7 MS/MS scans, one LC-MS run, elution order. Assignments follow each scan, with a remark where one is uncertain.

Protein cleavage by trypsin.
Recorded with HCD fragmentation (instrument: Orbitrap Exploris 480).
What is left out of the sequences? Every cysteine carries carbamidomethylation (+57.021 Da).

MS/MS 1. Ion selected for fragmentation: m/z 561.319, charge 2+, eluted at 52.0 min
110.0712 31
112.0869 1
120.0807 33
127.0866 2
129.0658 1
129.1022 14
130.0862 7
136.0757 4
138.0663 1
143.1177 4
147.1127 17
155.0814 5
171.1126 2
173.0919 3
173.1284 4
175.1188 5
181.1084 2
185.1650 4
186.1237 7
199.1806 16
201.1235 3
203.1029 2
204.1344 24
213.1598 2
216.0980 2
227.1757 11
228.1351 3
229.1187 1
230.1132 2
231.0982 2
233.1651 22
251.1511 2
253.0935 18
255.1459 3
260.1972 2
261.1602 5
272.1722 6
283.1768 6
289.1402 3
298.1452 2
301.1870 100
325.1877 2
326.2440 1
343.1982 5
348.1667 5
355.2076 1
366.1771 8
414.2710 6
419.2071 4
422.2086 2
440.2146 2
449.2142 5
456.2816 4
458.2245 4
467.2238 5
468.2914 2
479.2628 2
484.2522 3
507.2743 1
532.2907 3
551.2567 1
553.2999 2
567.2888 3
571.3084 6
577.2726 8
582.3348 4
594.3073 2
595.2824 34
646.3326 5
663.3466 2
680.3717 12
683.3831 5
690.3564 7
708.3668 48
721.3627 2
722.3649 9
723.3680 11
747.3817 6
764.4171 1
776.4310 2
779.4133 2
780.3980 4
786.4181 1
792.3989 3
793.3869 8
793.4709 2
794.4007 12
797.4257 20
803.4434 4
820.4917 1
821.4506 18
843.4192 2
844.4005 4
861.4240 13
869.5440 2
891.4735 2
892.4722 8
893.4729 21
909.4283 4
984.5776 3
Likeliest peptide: HDLTQIIPGK
Certainty: 99%
Elemental formula: C50H84N14O15
Calculated monoisotopic mass: 1120.6241 Da
Neutral mass: 1120.623 Da
Peaks accounted for: {"110.0712": "H immonium", "127.0866": "internal PG-CO", "129.1022": "y1-H2O", "130.0862": "y1-NH3", "147.1127": "y1", "155.0814": "internal PG", "186.1237": "y2-H2O", "199.1806": "internal II-CO", "201.1235": "internal DL-CO", "204.1344": "y2", "227.1757": "internal II", "229.1187": "internal DL", "230.1132": "internal TQ", "253.0935": "b2", "283.1768": "y3-H2O", "289.1402": "b5-H2O++", "298.1452": "b5++", "301.1870": "y3", "325.1877": "internal LTQ-H2O", "343.1982": "internal LTQ", "348.1667": "b3-H2O", "366.1771": "b3", "414.2710": "y4", "449.2142": "b4-H2O", "456.2816": "internal LTQI", "458.2245": "internal DLTQ", "467.2238": "b4", "479.2628": "b9-H2O++", "567.2888": "a5", "577.2726": "b5-H2O", "595.2824": "b5", "680.3717": "a6", "690.3564": "b6-H2O", "708.3668": "b6", "803.4434": "b7-H2O", "821.4506": "b7", "869.5440": "y8", "984.5776": "y9"}

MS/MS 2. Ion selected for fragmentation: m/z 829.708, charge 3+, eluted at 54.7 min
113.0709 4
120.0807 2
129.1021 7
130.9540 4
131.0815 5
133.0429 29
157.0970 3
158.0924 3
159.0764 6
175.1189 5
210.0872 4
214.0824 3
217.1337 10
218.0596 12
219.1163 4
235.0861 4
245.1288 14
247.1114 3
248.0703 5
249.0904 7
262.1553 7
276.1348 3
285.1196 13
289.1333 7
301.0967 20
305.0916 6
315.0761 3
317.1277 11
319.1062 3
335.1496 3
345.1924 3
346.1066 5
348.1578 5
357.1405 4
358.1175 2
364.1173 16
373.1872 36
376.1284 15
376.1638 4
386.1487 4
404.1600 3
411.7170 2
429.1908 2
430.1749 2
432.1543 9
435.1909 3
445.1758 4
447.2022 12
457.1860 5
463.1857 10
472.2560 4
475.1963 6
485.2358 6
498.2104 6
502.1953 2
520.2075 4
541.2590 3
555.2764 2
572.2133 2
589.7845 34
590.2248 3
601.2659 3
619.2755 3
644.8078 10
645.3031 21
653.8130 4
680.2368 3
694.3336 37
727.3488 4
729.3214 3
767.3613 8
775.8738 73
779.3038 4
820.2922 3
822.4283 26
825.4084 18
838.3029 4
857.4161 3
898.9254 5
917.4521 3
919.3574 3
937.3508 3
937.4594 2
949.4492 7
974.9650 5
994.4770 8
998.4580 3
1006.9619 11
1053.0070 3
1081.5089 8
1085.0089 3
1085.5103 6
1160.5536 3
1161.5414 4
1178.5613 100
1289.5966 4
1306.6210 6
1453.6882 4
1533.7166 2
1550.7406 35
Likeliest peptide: ASCGVDTM(ox)VPFQPSGDKPVYCR
Certainty: 99%
Elemental formula: C105H163N29O35S3
Calculated monoisotopic mass: 2486.1029 Da
Neutral mass: 2486.102 Da
Peaks accounted for: {"120.0807": "F immonium", "129.1021": "internal GV-CO", "131.0815": "a2", "133.0429": "C(cam) immonium", "157.0970": "internal GV", "158.0924": "y1-NH3", "159.0764": "b2", "175.1189": "y1", "217.1337": "internal PF-CO", "218.0596": "internal CG", "219.1163": "internal M(ox)V-CO", "245.1288": "internal PF", "247.1114": "internal M(ox)V", "248.0703": "internal SC", "249.0904": "internal TM(ox)", "276.1348": "internal FQ", "301.0967": "b3-H2O", "305.0916": "internal SCG", "317.1277": "internal CGV", "319.1062": "b3", "335.1496": "y2", "346.1066": "internal DTM(ox)-H2O", "348.1578": "internal TM(ox)V", "357.1405": "internal PSGD", "358.1175": "b4-H2O", "364.1173": "internal DTM(ox)", "373.1872": "internal PFQ", "376.1284": "b4", "404.1600": "internal SCGV", "411.7170": "y6++", "432.1543": "internal CGVD", "447.2022": "a5", "457.1860": "b5-H2O", "463.1857": "internal VDTM(ox)", "472.2560": "internal VPFQ", "475.1963": "b5", "485.2358": "internal PSGDK", "498.2104": "y3", "541.2590": "y9++", "572.2133": "b6-H2O", "589.7845": "y10++", "590.2248": "b6", "644.8078": "y11-H2O++", "645.3031": "y11-NH3++", "653.8130": "y11++", "694.3336": "y5", "727.3488": "y12++", "767.3613": "y13-NH3++", "775.8738": "y13++", "820.2922": "b8-H2O", "822.4283": "y6", "825.4084": "y14++", "838.3029": "b8", "898.9254": "y15++", "917.4521": "y16-CH4SO++", "919.3574": "b9-H2O", "937.4594": "y7", "949.4492": "y16++", "974.9650": "y17-CH4SO++", "994.4770": "y8", "998.4580": "y17-NH3++", "1006.9619": "y17++", "1053.0070": "y19-CH4SO++", "1081.5089": "y9", "1085.0089": "y19++", "1085.5103": "y19++ M+1", "1160.5536": "y10-H2O", "1161.5414": "y10-NH3", "1178.5613": "y10", "1289.5966": "y11-NH3", "1306.6210": "y11", "1453.6882": "y12", "1533.7166": "y13-NH3", "1550.7406": "y13"}

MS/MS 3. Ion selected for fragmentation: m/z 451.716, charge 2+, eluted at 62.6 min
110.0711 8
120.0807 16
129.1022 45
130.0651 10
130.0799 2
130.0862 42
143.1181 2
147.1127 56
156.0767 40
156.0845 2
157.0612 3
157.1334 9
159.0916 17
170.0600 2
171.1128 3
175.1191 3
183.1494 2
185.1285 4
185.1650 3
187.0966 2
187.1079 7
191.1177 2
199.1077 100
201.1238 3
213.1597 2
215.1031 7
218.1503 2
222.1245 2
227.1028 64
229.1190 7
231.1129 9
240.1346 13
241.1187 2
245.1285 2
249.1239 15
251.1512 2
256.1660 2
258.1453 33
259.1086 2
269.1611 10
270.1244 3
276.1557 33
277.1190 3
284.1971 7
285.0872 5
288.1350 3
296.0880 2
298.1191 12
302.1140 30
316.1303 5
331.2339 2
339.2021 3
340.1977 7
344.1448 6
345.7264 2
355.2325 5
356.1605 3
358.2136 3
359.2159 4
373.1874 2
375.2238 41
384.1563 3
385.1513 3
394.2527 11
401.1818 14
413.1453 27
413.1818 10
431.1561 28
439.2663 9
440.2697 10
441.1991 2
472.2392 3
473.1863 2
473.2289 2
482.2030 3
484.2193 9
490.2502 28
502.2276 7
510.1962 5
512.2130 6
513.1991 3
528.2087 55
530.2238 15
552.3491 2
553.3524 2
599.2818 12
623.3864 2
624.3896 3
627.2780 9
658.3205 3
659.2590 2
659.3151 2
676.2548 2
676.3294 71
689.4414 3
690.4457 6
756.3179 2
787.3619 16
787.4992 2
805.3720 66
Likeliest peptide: PEWDVEK
Certainty: 99%
Elemental formula: C41H59N9O14
Calculated monoisotopic mass: 901.4181 Da
Neutral mass: 901.417 Da
Peaks accounted for: {"129.1022": "y1-H2O", "130.0862": "y1-NH3", "147.1127": "y1", "159.0916": "W immonium", "187.1079": "internal DV-CO", "199.1077": "a2", "201.1238": "internal VE-CO", "215.1031": "internal DV", "227.1028": "b2", "229.1190": "internal VE", "258.1453": "y2-H2O", "276.1557": "y2", "288.1350": "internal EW-CO", "298.1191": "internal EW-H2O", "302.1140": "internal WD", "316.1303": "internal EW", "344.1448": "internal DVE", "375.2238": "y3", "401.1818": "internal WDV", "413.1453": "internal EWD-H2O", "413.1818": "b3", "431.1561": "internal EWD", "472.2392": "y4-H2O", "473.2289": "y4-NH3", "490.2502": "y4", "510.1962": "b4-H2O", "528.2087": "b4", "530.2238": "internal EWDV", "599.2818": "a5", "627.2780": "b5", "658.3205": "y5-H2O", "676.3294": "y5", "756.3179": "b6", "787.3619": "y6-H2O", "805.3720": "y6"}

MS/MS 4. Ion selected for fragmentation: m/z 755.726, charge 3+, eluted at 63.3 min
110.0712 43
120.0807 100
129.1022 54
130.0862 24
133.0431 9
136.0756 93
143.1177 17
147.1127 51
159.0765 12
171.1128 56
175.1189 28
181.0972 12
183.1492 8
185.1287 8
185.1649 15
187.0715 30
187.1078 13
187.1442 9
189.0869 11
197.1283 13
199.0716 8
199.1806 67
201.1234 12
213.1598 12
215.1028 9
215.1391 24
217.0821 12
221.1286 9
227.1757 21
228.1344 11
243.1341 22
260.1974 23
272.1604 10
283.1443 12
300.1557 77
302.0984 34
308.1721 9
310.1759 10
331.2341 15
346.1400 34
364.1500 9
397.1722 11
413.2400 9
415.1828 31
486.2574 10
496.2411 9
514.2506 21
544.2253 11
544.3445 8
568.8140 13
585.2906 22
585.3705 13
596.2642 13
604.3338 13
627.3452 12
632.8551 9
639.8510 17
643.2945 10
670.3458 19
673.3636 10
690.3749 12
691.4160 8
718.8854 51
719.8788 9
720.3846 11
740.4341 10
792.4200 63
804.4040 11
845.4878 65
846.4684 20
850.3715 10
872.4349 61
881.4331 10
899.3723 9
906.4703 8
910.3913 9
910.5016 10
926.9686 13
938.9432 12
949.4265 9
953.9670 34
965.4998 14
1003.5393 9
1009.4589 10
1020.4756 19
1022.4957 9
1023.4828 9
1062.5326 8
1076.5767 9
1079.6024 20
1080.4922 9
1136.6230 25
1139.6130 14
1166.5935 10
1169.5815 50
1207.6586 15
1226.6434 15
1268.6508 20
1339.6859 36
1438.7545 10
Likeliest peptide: LGELN(deam)GELVAVGSDHEEALALK
Certainty: 90%
Elemental formula: C98H161N25O36
Calculated monoisotopic mass: 2264.1536 Da
Neutral mass: 2264.156 Da
Peaks accounted for: {"110.0712": "H immonium", "129.1022": "y1-H2O", "130.0862": "y1-NH3", "143.1177": "a2", "147.1127": "y1", "171.1128": "b2", "228.1344": "internal AVG", "260.1974": "y2", "272.1604": "a3", "300.1557": "b3", "302.0984": "internal N(deam)GE", "331.2341": "y3", "413.2400": "b4", "415.1828": "internal GELN(deam)", "585.2906": "b6", "670.3458": "y13++", "719.8788": "y14++", "720.3846": "y14++ M+1", "910.5016": "y8", "926.9686": "y18++", "1169.5815": "y11", "1268.6508": "y12", "1339.6859": "y13", "1438.7545": "y14"}

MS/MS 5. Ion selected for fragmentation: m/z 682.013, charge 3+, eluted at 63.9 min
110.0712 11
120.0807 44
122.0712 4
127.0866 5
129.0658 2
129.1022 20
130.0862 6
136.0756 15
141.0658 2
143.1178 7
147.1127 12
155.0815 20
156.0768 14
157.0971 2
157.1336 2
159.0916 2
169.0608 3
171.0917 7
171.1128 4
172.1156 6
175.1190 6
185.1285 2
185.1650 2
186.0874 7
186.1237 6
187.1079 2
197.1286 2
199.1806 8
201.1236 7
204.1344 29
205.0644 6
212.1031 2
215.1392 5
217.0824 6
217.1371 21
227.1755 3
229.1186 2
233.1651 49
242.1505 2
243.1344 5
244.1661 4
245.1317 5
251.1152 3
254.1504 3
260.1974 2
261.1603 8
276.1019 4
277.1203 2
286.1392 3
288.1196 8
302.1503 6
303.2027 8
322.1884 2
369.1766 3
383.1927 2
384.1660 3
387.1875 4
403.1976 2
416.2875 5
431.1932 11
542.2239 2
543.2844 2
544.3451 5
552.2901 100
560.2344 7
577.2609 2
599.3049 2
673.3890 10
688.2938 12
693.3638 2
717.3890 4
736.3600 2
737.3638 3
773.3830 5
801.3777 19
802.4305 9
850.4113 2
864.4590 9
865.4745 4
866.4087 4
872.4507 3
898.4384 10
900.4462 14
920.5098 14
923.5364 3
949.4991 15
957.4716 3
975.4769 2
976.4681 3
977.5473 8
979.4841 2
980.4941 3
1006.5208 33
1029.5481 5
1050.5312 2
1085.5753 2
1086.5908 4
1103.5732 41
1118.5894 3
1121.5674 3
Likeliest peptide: MIEEGVLENPHVDAALGLH
Certainty: 20%
Next best: MLVDASQRHGILDKM(ox)EGK (10%)
Neutral mass: 2043.017 Da
Peaks accounted for under the best match: {"110.0712": "H immonium", "156.0768": "y1", "217.1371": "a2", "245.1317": "b2", "542.2239": "b5-H2O", "560.2344": "b5", "693.3638": "y13++", "900.4462": "y17++", "1029.5481": "y10"}

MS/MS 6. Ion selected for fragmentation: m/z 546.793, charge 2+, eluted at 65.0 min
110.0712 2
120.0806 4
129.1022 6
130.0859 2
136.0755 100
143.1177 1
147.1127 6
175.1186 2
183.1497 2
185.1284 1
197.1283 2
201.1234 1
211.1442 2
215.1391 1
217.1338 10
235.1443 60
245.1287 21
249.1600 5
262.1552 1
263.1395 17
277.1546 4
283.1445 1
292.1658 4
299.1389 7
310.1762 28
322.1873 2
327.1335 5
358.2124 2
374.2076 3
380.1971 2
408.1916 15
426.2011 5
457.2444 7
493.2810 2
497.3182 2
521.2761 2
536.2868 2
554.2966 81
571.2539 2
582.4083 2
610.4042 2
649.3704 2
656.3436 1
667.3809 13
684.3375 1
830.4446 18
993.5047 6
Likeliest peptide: VYYLPFYK
Certainty: 99%
Elemental formula: C58H77N9O12
Calculated monoisotopic mass: 1091.5692 Da
Neutral mass: 1091.571 Da
Peaks accounted for: {"120.0806": "F immonium", "129.1022": "y1-H2O", "130.0859": "y1-NH3", "136.0755": "Y immonium", "147.1127": "y1", "183.1497": "internal LP-CO", "211.1442": "internal LP", "235.1443": "a2", "245.1287": "b2-H2O", "249.1600": "internal YL-CO", "263.1395": "b2", "277.1546": "internal YL", "292.1658": "y2-H2O", "299.1389": "internal YY-CO", "310.1762": "y2", "327.1335": "internal YY", "358.2124": "internal LPF", "374.2076": "internal YLP", "408.1916": "b3-H2O", "426.2011": "b3", "457.2444": "y3", "521.2761": "b4-H2O", "536.2868": "y4-H2O", "554.2966": "y4", "667.3809": "y5", "830.4446": "y6", "993.5047": "y7"}

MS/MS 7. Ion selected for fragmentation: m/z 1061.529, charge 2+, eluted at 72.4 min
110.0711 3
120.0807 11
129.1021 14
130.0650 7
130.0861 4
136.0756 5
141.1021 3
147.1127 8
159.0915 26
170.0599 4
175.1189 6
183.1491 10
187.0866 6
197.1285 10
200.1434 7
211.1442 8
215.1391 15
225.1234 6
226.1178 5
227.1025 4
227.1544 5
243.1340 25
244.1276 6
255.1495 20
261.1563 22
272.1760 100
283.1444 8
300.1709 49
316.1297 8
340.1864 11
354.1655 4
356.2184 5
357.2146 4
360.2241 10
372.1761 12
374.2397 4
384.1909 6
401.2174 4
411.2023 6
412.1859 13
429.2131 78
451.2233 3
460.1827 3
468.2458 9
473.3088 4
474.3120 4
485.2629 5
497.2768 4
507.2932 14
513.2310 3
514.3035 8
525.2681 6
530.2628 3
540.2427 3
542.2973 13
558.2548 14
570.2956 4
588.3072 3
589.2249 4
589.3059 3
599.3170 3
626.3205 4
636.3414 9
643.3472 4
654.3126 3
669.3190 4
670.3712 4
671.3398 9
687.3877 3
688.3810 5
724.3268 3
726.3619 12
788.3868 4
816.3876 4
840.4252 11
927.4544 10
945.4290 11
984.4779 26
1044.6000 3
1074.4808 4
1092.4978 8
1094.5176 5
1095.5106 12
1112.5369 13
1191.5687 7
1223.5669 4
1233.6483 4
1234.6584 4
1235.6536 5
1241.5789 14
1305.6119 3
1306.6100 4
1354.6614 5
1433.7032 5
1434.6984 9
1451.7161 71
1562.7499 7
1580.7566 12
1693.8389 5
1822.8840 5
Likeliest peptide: WIEIEPLEQGSGFEFVNK
Certainty: 99%
Elemental formula: C99H144N22O30
Calculated monoisotopic mass: 2121.0419 Da
Neutral mass: 2121.043 Da
Peaks accounted for: {"120.0807": "F immonium", "129.1021": "y1-H2O", "130.0861": "y1-NH3", "147.1127": "y1", "159.0915": "W immonium", "183.1491": "internal PL-CO", "211.1442": "internal PL", "215.1391": "internal IE-CO", "225.1234": "internal IE-H2O", "227.1025": "internal EP", "243.1340": "internal IE", "244.1276": "y2-NH3", "261.1563": "y2", "272.1760": "a2", "300.1709": "b2", "340.1864": "internal IEP", "354.1655": "internal EIE-H2O", "356.2184": "internal IEI", "360.2241": "y3", "372.1761": "internal EIE", "401.2174": "a3", "411.2023": "b3-H2O", "429.2131": "b3", "468.2458": "internal PLEQ", "485.2629": "internal IEIE", "507.2932": "y4", "514.3035": "a4", "525.2681": "internal PLEQG", "542.2973": "b4", "636.3414": "y5", "643.3472": "a5", "669.3190": "y12-NH3++", "671.3398": "b5", "726.3619": "y13++", "840.4252": "y7", "927.4544": "y8", "984.4779": "y9", "1094.5176": "y10-H2O", "1095.5106": "y10-NH3", "1112.5369": "y10", "1223.5669": "y11-H2O", "1241.5789": "y11", "1354.6614": "y12", "1433.7032": "y13-H2O", "1434.6984": "y13-NH3", "1451.7161": "y13", "1562.7499": "y14-H2O", "1580.7566": "y14", "1693.8389": "y15", "1822.8840": "y16"}